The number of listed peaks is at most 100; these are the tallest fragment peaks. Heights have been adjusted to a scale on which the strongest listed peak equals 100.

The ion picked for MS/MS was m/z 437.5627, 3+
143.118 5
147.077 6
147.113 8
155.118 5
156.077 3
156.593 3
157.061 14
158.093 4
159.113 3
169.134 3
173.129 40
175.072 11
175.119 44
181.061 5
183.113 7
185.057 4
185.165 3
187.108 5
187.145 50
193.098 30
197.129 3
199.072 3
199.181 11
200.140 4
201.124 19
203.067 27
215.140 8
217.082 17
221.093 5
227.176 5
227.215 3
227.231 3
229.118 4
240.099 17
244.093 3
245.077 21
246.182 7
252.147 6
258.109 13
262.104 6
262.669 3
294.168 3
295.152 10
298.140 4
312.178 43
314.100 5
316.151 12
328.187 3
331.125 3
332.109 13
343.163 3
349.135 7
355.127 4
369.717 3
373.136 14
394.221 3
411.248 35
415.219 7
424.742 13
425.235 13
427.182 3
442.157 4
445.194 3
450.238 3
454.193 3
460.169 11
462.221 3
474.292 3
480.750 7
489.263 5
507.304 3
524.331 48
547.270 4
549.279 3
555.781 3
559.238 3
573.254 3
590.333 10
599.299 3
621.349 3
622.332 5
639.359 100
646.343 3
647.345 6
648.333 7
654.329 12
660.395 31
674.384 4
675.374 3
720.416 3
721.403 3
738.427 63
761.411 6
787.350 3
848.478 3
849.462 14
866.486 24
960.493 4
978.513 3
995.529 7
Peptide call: LSDEQVDLVHR (0.99)
Formula: C55H91N17O20 | Theoretical neutral mass: 1309.6626 Da | Mass error: +2.8 ppm | Matched intensity: 68% | Bond coverage: 10 of 10 | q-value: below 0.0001 | Protein: Ribosome biogenesis protein bop1 (bop1, A0JMQ0) | Protein's organism: Danio rerio | Observed mass: 1309.666 Da | Residues the ladder does not order: none
Interpreted peaks: y5 (639.359) | y6 (738.427) | y4 (524.331) | y1 (175.119) | y2 (312.178) | a2 (173.129) | y3 (411.248) | internal SD (203.067) | y7 (866.486) | internal DE (245.077) | b2 (201.124) | internal DE-CO (217.082) | internal EQ-H2O (240.099) | internal DEQ (373.136) | y7-NH3 (849.462) | y7-NH3++ (425.235) | internal EQ (258.109) | internal SDE (332.109) | y7-H2O++ (424.742) | b3 (316.151) | internal SDEQ (460.169) | internal SD-CO (175.072) | y2-NH3 (295.152) | b2-H2O (183.113) | y8 (995.529) | y5-NH3 (622.332) | internal SDE-H2O (314.100) | y8-H2O++ (489.263) | b3-H2O (298.140) | y1-NH3 (158.093) | y9-NH3++ (547.270) | internal DL (229.118) | internal DEQ-H2O (355.127) | internal SD-H2O (185.057) | y4++ (262.669) | y3-NH3 (394.221) | y7-H2O (848.478) | b4 (445.194) | y10++ (599.299) | internal VDL (328.187) | y2++ (156.593) | y6-NH3 (721.403) | b5 (573.254) | internal QVD (343.163) | b7 (787.350) | y9++ (555.781) | y2-H2O (294.168) | b4-H2O (427.182) | y6-H2O (720.416) | y5-H2O (621.349) | y4-NH3 (507.304) | y6++ (369.717)

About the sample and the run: The origin of the sample is Danio rerio. The peptides come from proteins digested with trypsin. Fragmentation technique: HCD.